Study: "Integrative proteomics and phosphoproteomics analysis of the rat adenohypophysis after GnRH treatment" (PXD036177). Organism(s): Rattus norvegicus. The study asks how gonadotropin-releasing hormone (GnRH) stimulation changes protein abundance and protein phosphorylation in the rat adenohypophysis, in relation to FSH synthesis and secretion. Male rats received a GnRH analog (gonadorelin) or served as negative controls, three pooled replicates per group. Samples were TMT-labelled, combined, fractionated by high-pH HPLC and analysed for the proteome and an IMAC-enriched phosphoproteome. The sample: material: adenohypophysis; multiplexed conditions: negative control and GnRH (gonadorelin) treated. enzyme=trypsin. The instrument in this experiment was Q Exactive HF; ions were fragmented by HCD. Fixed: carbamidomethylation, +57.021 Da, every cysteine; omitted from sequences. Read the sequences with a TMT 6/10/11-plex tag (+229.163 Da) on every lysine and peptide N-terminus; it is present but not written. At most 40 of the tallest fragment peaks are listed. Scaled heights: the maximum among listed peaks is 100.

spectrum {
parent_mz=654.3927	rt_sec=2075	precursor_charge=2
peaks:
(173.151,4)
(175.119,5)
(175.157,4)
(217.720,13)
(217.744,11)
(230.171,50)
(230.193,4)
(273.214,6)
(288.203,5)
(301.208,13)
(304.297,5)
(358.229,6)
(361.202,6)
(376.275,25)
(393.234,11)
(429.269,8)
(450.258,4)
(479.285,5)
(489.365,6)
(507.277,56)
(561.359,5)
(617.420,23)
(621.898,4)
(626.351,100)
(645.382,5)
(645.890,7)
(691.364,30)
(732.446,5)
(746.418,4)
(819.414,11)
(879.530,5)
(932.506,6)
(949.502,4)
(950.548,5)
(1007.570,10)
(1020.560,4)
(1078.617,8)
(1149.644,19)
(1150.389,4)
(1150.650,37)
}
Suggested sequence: AGAFDQLK (firm)
Mods: only the fixed ones
Chemical formula: C54[13C]8H100N12[15N]2O16
Theoretical neutral mass: 1306.7651 Da
Mass error: +4.4 ppm
Matched intensity: 40%
Cleavages seen: 7 of 7
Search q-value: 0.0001
Protein's organism: Rattus norvegicus
Order taken from the database: none
Fragment assignments:
- 230.171: tag ion
- 273.214: a1
- 301.208: b1
- 358.229: b2
- 376.275: y1
- 429.269: b3
- 489.365: y2
- 617.420: y3
- 645.382: precursor-H2O²⁺
- 691.364: b5
- 732.446: y4
- 819.414: b6
- 879.530: y5
- 932.506: b7
- 950.548: y6
- 1007.570: y7